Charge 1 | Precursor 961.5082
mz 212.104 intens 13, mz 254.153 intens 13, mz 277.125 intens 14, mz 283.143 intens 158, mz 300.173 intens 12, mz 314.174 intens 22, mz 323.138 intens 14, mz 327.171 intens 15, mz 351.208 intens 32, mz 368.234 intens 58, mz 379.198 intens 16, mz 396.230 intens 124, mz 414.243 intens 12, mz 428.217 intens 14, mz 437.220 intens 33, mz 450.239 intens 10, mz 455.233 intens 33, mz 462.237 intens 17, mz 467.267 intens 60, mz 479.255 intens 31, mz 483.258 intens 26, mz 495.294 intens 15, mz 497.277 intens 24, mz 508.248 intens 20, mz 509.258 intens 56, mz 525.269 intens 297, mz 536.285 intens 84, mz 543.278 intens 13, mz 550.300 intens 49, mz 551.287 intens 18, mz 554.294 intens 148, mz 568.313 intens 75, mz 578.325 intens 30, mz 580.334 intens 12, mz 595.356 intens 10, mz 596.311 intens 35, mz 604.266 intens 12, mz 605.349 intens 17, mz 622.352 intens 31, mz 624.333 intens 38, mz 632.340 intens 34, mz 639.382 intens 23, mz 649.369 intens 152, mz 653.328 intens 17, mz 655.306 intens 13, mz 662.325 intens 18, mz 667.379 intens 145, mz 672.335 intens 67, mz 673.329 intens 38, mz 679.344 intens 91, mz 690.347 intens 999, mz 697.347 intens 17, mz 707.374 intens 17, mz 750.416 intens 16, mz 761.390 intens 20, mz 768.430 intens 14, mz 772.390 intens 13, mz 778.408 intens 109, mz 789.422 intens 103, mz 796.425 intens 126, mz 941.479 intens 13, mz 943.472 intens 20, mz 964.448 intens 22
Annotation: 690.347 is y6; 525.269 is int(PNALE); 283.143 is int(PNA); 649.369 is b7-H2O; 554.294 is b6; 667.379 is b7; 796.425 is b8; 396.230 is int(PNAL); 778.408 is b8-H2O; 789.422 is y7; 536.285 is b6-H2O; 672.335 is y6-H2O; 673.329 is y6-NH3; 351.208 is b4-H2O; 479.255 is y4; 483.258 is b5; 639.382 is a7; 314.174 is int(ALE); 428.217 is int(NALE); 768.430 is a8; 772.390 is y7-NH3; 212.104 is int(PN)
Candidate: ATVPNALEF - 0.99
Modified residues: none
Chemical formula: C44H68N10O14
Error: +9.6 ppm
Share of listed intensity explained: 72%
Bonds covered: 6 of 8
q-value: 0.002
Species: Homo sapiens
Measured neutral mass: 960.501 Da

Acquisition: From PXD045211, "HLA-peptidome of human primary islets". Species of origin: Homo sapiens. Peptides analyzed as is, no protease digest. Spectra were acquired on timsTOF SCP.